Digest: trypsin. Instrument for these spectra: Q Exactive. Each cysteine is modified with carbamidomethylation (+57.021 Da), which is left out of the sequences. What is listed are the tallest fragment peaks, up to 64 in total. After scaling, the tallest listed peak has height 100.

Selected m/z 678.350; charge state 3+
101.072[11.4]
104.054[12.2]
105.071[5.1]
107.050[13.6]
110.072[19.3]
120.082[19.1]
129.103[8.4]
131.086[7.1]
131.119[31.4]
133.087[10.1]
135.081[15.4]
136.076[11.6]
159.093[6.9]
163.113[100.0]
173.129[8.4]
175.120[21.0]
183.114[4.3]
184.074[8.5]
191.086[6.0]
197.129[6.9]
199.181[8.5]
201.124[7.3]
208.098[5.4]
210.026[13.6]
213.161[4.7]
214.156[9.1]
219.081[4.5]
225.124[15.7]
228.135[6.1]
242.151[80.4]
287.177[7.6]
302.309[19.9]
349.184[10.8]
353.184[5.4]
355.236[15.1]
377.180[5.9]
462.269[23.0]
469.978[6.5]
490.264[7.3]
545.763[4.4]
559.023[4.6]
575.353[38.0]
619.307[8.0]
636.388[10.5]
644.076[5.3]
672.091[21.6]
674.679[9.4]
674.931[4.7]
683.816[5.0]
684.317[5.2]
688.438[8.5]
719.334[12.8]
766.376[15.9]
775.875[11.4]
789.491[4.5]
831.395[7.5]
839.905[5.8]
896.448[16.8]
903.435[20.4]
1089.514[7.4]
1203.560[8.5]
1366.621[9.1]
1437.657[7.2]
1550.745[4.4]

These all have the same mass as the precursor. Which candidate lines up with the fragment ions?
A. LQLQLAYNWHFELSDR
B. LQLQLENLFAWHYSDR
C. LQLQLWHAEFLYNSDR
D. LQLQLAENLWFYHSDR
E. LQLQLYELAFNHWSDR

The answer is A, LQLQLAYNWHFELSDR.

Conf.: almost certain
Peak annotations: [(101.072, "Q immonium"), (110.072, "H immonium"), (120.082, "F immonium"), (136.076, "Y immonium"), (159.093, "W immonium"), (173.129, "internal LS-28"), (175.120, "y1"), (183.114, "internal LS-18"), (201.124, "internal LS"), (214.156, "a2"), (225.124, "b2-17"), (242.151, "b2"), (355.236, "b3"), (377.180, "y3"), (490.264, "y4"), (619.307, "y5"), (683.816, "y10^2"), (684.317, "y10^2 iso1"), (719.334, "y11^2"), (766.376, "y6"), (775.875, "y12^2"), (831.395, "y13-17^2"), (839.905, "y13^2"), (896.448, "y14^2"), (903.435, "y7"), (1089.514, "y8"), (1203.560, "y9"), (1366.621, "y10"), (1437.657, "y11"), (1550.745, "y12")]